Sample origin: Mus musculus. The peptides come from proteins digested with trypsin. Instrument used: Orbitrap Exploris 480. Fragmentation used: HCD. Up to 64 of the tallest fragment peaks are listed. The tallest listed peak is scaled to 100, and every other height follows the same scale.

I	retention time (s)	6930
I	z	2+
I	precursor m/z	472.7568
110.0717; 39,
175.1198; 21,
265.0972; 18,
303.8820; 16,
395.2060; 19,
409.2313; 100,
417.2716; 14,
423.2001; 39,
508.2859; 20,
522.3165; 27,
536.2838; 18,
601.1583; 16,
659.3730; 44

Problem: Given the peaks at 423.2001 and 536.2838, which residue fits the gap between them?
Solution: A difference of 113.0837 is observed; it matches leucine or isoleucine (L/I), residue mass 113.0841.

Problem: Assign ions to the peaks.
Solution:
175.1198  y1 +R
409.2313  y3 +PH
522.3165  y4 +I
659.3730  y5 +H
423.2001  b4
536.2838  b5 +I
395.2060  a4
508.2859  a5
110.0717  imm. H

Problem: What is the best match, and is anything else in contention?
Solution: GDLHIPHR
Assignment confidence: 99%

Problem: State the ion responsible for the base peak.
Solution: Peak at m/z 409.2313, assigned y3: the last 3 residues (PHR), charge 1+.

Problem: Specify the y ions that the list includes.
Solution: y1, y3, y4 and y5.

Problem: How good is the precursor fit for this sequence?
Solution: The deviation from the calculated m/z of 472.7567 is +0.3 ppm.